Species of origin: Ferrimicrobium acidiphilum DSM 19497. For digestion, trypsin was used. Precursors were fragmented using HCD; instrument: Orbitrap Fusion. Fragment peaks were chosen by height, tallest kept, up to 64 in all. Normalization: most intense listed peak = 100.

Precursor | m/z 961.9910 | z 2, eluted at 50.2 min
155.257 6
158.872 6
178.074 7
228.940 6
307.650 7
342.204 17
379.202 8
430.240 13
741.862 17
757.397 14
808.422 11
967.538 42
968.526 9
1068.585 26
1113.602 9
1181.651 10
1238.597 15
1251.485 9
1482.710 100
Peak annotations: 808.422: y6, 1238.597: y10, 1482.710: y12 +PF, 741.862: y12^2+, 342.204: b3 +LDI
Best match: LDIVPFSEDVVEYLER
Est. probability: 90%
Formula: C88H135N19O29
Precursor mass error: +0.1 ppm
Bonds covered: 4 of 15
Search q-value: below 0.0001
Taxon: Ferrimicrobium acidiphilum
Order taken from the database: L1-I3, P5-F6, S7-V10, V11-R16